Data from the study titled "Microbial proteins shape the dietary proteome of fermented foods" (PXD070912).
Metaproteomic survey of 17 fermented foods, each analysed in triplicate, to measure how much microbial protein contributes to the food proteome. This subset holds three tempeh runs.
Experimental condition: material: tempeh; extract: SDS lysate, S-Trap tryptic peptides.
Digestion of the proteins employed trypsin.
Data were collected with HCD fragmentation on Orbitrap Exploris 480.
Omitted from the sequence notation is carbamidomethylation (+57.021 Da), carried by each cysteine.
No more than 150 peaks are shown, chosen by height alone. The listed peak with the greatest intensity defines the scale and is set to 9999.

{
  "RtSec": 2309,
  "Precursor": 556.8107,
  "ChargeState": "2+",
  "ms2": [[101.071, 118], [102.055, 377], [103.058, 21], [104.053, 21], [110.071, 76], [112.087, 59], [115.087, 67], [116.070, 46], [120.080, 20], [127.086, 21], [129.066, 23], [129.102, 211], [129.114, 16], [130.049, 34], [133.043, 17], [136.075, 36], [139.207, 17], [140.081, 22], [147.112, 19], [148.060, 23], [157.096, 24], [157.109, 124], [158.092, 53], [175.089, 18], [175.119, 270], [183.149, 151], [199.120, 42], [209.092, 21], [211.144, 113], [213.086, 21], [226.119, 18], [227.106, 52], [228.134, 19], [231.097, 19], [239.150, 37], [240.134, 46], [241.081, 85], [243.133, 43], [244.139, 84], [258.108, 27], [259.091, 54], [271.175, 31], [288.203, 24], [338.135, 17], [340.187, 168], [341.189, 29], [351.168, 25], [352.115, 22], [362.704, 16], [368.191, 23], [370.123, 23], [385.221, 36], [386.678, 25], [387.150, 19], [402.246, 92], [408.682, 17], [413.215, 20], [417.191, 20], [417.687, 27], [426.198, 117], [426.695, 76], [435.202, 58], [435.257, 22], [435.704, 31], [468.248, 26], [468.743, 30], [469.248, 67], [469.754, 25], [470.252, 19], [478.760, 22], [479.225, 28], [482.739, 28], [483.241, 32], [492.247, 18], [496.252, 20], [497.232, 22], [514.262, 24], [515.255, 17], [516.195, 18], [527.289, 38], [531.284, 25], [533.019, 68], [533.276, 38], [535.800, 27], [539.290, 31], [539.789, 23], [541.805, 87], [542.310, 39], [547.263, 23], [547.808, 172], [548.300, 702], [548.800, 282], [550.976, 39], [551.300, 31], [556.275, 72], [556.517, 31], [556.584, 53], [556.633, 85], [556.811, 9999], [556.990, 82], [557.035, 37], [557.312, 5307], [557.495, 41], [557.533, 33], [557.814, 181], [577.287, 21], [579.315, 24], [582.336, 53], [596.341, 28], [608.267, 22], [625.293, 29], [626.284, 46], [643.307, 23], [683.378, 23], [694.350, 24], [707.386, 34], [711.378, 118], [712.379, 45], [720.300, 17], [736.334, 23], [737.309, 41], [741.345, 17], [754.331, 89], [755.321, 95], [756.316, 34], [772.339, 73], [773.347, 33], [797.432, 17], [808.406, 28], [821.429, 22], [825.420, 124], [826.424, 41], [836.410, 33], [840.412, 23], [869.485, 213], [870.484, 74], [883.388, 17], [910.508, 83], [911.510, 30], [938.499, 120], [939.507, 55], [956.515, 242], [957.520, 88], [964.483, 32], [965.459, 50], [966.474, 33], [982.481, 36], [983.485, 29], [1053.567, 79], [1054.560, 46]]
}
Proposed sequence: RSPQLENLR
Reliability: 0.99
Mods: none
Formula: C46H81N17O15
Monoisotopic mass: 1111.6098 Da
Bond coverage: 7 of 8
Stretches of unproven order: P3-Q4
Peaks accounted for:
precursor^2 556.811
precursor^2 M+1 557.312
precursor-17^2 548.300
imm E 102.055
precursor-17^2 M+1 548.800
y(1) 175.119
y(8) 956.515
y(7) 869.485
precursor^2 M+2 557.814
precursor-18^2 547.808
b(7) 825.420
y(1)-18 157.109
b(8) 938.499
imm Q 101.071
b(6) 711.378
y(3) 402.246
y(8) M+1 957.520
b(2) 244.139
a(8) 910.508
y(7) M+1 870.484
b(4) 469.248
imm R-17 112.087
b(8) M+1 939.507
y(1)-17 158.092
b(5) 582.336
b(6) M+1 712.379
b(7) M+1 826.424
y(3)-17 385.221
y(2)-17 271.175
a(8) M+1 911.510
int. PQLE 468.248
y(4) 531.284
b(6)-17 694.350
y(4)-17 514.262
y(2) 288.203
a(6) 683.378
y(8)^2 478.760
imm E M+1 103.058
b(7)^2 413.215
b(4) M+1 470.252
a(1) 129.114